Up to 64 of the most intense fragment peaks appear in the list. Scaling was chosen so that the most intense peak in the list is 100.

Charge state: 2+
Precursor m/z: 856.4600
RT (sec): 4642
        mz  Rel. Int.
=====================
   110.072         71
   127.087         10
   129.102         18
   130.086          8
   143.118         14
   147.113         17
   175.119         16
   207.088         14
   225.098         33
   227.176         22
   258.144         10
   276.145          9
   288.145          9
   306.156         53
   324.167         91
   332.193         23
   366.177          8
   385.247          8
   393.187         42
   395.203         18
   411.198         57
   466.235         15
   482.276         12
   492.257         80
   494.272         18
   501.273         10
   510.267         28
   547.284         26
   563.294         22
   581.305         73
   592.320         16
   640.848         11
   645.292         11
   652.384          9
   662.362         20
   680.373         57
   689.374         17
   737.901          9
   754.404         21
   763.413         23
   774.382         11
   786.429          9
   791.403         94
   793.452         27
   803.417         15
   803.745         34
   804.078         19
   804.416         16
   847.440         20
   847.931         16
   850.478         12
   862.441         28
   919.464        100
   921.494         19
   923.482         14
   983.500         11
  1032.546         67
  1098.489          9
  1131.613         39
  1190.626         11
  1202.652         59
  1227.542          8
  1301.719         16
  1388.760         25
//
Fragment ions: 147.11 y(1)+ +K | 332.19 y(3)+ +GQ | 547.28 y(5)+ +SQ | 791.40 y(7)+ +PF | 862.44 y(8)+ +A | 919.46 y(9)+ +G | 1032.55 y(10)+ +I | 1131.61 y(11)+ +V | 1202.65 y(12)+ +A | 1301.72 y(13)+ +V | 1388.76 y(14)+ +S | 763.41 y(15)++ +H | 324.17 b(3)+ +SVH | 411.20 b(4)+ +S | 510.27 b(5)+ +V | 581.31 b(6)+ +A | 680.37 b(7)+ +V | 793.45 b(8)+ +I | 850.48 b(9)+ +G | 129.10 y(1)-H2O+ | 130.09 y(1)-NH3+ | 258.14 y(2)-NH3+ | 774.38 y(7)-NH3+ | 754.40 y(15)-H2O++ | 306.16 b(3)-H2O+ | 393.19 b(4)-H2O+ | 492.26 b(5)-H2O+ | 563.29 b(6)-H2O+ | 662.36 b(7)-H2O+ | 207.09 int(HS-H2O) | 225.10 int(HS) | 395.20 int(HSVA) | 110.07 imm. H
Best match: SVHSVAVIGAPFSQGQK (very high)
Modified residues: none; Mass error: +0.1 ppm; Share of listed intensity explained: 75%; Cleavages seen: 12 of 16; From protein: Arginase-2, mitochondrial (ARG2, P78540); Location: 22-38; Neutral mass: 1710.905 Da

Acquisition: The sample under study is from Homo sapiens. Peptides were produced with trypsin as the protease. Precursor fragmentation: HCD.